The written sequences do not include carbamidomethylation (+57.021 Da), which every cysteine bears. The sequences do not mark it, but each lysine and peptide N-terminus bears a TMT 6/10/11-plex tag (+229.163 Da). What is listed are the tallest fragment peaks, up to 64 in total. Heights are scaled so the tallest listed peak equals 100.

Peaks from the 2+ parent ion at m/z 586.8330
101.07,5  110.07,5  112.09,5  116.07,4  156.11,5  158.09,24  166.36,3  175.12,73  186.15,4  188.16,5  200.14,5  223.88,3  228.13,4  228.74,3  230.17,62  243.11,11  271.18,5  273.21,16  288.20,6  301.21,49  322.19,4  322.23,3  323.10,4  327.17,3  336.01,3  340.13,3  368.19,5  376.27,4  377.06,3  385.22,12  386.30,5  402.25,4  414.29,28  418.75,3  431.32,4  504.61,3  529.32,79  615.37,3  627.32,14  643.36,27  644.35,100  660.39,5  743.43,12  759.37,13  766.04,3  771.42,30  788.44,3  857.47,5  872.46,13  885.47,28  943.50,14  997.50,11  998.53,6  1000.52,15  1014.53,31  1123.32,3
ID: ALDNQNLR
Match confidence: 0.99
Modified residues: only the fixed ones
Formula: C46[13C]4H86N15[15N]O16
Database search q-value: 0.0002
Organism: Homo sapiens
Precursor neutral mass: 1171.651 Da
Termini: one end was not made by the enzyme
Order not fixed by the main ion series: none
Peak labels:
101.07,Imm-Q
112.09,Imm-R-NH3
158.09,y1-NH3
175.12,y1
200.14,NL-CO internal
228.13,NL internal
230.17,cleaved tag
243.11,NQ internal
271.18,y2-NH3
273.21,a1
288.20,y2
301.21,b1
385.22,y3-NH3
386.30,a2
402.25,y3
414.29,b2
529.32,b3
627.32,y5-NH3
643.36,b4
644.35,y5
743.43,a5
759.37,y6
771.42,b5
857.47,a6
872.46,y7
885.47,b6

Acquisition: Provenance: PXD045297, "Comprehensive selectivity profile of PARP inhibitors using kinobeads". The sample analysed here came from Homo sapiens. Sample details: material: lysate mix of HEK293, K-562, HepG2 cells and placenta; method: kinobeads pull-down, TMT labelled. Enzyme: trypsin.